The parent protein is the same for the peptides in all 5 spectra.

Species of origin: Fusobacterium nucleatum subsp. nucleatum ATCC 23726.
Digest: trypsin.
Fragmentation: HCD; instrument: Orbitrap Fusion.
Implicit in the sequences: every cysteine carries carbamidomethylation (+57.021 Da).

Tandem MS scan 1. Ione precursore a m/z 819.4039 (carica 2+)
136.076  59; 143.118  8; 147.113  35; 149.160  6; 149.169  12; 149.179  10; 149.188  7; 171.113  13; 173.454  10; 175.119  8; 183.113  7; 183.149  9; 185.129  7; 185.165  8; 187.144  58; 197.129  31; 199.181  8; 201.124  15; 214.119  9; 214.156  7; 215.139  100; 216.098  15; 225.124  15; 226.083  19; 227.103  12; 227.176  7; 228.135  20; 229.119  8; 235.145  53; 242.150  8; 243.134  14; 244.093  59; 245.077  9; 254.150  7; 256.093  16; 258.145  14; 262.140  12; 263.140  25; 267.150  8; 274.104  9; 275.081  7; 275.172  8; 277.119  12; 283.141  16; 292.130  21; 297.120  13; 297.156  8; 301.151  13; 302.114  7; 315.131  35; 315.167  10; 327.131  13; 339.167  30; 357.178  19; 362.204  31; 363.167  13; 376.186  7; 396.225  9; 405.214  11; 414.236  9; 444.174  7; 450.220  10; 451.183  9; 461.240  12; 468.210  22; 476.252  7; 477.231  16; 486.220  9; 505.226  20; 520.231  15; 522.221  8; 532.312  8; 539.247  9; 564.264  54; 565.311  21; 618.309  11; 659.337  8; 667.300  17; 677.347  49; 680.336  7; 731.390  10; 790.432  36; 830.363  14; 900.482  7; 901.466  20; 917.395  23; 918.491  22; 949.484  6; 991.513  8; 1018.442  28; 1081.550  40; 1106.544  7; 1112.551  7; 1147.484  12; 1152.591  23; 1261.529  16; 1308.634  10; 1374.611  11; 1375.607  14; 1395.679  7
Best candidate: EINEAYQILSDSQK
Chance of being right: 99%
Also possible: none found
Peak labels:
mz,ion
136.08,imm(Y)
147.11,y1
215.14,a2
225.12,b2-H2O
243.13,b2
258.15,y2-NH3
275.17,y2
297.12,int(NEA-H2O)
315.13,int(NEA)
339.17,b3-H2O
357.18,b3
362.20,y3
363.17,int(AYQ)
405.21,int(YQI)
468.21,b4-H2O
476.25,int(AYQI)
477.23,y4
486.22,b4
539.25,b5-H2O
564.26,y5
659.34,y6-H2O
677.35,y6
790.43,y7
830.36,b7-H2O
900.48,y8-H2O
901.47,y8-NH3
918.49,y8
1081.55,y9
1152.59,y10
1395.68,y12

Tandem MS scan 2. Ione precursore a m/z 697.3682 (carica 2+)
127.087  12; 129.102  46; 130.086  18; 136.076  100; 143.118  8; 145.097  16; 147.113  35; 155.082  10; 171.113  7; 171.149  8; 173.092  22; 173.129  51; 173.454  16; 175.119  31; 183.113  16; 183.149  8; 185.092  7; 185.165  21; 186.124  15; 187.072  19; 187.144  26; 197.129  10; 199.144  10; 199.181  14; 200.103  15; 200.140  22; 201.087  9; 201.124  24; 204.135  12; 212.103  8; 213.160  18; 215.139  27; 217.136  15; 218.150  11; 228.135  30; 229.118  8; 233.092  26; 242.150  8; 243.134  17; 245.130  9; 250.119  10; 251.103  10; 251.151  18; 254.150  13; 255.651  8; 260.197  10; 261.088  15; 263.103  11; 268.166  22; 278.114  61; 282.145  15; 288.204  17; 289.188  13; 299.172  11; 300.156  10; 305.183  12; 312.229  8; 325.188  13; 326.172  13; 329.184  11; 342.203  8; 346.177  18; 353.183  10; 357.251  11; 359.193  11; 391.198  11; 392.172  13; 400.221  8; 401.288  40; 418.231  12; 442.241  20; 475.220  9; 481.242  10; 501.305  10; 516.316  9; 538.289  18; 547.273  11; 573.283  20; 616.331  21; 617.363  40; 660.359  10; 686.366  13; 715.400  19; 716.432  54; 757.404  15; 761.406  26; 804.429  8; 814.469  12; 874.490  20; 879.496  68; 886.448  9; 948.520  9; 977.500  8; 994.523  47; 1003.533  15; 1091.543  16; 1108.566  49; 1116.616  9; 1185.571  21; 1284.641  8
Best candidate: YNLEITLEEAAK
Chance of being right: 99%
Also possible: none found
Peak labels:
mz,ion
129.10,y1-H2O
130.09,y1-NH3
136.08,imm(Y)
147.11,y1
200.14,y2-H2O
201.12,y2-NH3
218.15,y2
250.12,a2
261.09,b2-NH3
278.11,b2
289.19,y3
391.20,b3
400.22,y4-H2O
418.23,y4
547.27,y5
660.36,y6
761.41,y7
874.49,y8
1003.53,y9
1116.62,y10

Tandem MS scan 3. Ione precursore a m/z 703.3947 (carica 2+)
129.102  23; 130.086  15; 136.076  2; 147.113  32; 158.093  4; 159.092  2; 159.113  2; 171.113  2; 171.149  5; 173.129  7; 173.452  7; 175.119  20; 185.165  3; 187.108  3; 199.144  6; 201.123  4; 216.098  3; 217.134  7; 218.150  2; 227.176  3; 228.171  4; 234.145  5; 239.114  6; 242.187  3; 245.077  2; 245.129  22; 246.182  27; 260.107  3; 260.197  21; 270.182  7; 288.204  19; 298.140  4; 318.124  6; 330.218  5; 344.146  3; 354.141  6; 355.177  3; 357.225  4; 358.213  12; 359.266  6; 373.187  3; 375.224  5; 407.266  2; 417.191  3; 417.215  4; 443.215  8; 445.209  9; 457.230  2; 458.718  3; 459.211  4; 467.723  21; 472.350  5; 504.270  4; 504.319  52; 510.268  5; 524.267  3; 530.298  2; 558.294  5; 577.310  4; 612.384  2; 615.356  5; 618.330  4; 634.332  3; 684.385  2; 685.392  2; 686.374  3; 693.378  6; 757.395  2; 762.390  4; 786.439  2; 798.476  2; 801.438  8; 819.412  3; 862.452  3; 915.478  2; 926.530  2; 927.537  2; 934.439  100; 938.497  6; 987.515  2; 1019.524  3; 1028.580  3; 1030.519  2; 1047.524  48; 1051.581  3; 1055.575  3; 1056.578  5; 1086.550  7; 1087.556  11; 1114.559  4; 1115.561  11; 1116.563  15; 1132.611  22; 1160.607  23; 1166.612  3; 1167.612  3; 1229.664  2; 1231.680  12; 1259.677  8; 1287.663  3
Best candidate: SLRGYGQGDIIVK
Chance of being right: 99%
Also possible: none found
Peak labels:
mz,ion
129.10,y1-H2O
130.09,y1-NH3
136.08,imm(Y)
147.11,y1
173.13,a2
201.12,b2
227.18,int(II)
228.17,y2-H2O
246.18,y2
357.23,b3
359.27,y3
373.19,b7-NH3^2
458.72,b9-H2O^2
459.21,b9-NH3^2
467.72,b9^2
472.35,y4
524.27,b10^2
577.31,b5
634.33,b6
762.39,b7
819.41,b8
934.44,b9
1019.52,a10
1047.52,b10
1132.61,a11
1160.61,b11
1231.68,a12
1259.68,b12

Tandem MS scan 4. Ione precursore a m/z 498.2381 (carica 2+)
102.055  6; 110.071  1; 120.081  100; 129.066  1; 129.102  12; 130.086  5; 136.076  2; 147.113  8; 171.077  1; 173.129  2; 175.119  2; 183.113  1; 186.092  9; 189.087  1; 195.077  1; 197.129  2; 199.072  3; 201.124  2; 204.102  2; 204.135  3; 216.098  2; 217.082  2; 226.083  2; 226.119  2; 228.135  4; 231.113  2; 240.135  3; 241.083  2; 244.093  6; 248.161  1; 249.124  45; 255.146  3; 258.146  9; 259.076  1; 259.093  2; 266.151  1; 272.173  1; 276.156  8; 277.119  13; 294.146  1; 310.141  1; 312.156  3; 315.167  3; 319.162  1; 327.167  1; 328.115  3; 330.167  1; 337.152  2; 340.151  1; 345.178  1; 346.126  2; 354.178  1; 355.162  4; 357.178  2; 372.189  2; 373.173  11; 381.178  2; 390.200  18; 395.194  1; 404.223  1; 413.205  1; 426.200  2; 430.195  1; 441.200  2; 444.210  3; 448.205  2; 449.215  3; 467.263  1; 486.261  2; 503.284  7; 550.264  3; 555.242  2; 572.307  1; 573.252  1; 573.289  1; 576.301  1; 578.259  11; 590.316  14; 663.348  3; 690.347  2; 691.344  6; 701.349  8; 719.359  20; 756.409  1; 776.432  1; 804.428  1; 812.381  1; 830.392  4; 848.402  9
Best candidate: FEESLNEK
Chance of being right: 99%
Also possible: none found
Peak labels:
mz,ion
102.06,imm(E)
120.08,imm(F)
129.10,y1-H2O
130.09,y1-NH3
147.11,y1
173.13,int(SL-CO)
183.11,int(SL-H2O)
189.09,int(ES-CO)
199.07,int(ES-H2O)
201.12,int(SL)
216.10,int(NE-CO)
217.08,int(ES)
226.08,int(NE-H2O)
228.14,int(LN)
241.08,int(EE-H2O)
244.09,int(NE)
249.12,a2
258.15,y2-H2O
259.09,int(EE)
276.16,y2
277.12,b2
312.16,int(ESL-H2O)
315.17,int(SLN)
328.12,int(EES-H2O)
330.17,int(ESL)
346.13,int(EES)
357.18,int(LNE)
372.19,y3-H2O
373.17,y3-NH3
390.20,y3
444.21,int(ESLN)
486.26,y4-NH3
503.28,y4
572.31,y5-H2O
573.29,y5-NH3
590.32,y5
701.35,y6-H2O
719.36,y6
830.39,y7-H2O
848.40,y7
Likely interfering peptide: RYEELINKEDGK/3 at m/z 498.59, with y2 204.14, y3 319.16, y4 448.21, b3 449.22, y5 576.30, b4 578.26, y6 690.35, b5 691.34, b6 804.43

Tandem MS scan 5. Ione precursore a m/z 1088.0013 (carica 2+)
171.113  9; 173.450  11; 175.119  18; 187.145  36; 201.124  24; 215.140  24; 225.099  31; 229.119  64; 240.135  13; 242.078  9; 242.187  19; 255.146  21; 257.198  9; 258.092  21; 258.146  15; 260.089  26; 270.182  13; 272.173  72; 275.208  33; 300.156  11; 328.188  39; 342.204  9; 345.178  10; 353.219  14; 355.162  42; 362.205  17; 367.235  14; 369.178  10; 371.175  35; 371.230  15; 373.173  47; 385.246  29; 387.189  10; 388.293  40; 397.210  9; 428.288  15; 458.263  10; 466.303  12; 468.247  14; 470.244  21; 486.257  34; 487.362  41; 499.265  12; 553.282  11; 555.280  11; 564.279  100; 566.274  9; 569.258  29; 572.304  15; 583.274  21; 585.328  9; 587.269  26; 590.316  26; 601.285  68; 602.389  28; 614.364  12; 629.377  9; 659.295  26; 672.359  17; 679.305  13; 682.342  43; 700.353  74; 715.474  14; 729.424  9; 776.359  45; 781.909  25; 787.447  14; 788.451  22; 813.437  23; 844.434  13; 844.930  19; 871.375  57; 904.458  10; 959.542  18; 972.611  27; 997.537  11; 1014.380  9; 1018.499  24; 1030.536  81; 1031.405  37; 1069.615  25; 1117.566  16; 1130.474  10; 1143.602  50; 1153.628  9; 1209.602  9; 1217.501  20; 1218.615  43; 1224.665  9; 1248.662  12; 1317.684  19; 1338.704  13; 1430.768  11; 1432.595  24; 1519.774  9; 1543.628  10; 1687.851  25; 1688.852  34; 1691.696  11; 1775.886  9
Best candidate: TILGVMQSQSVCPDCHGTGK
Chance of being right: 99%
Also possible: none found
Peak labels:
mz,ion
187.15,a2
215.14,b2
345.18,y4-NH3
362.21,y4
367.24,b4-H2O
385.25,b4
466.30,b5-H2O
499.27,y5
659.30,y6
871.38,y8
1014.38,y9-NH3
1031.41,y9
1130.47,y10
1217.50,y11
1432.60,y13
1543.63,y14-NH3
1691.70,y15

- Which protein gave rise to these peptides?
  Chaperone protein DnaJ (dnaJ, Q8RH03).

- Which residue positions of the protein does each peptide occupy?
  EINEAYQILSDSQK (54-67), YNLEITLEEAAK (136-147), TILGVMQSQSVCPDCHGTGK (192-211), SLRGYGQGDIIVK (332-344), FEESLNEK (364-371).

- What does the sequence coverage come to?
  Coverage = 67/392 residues = 17%.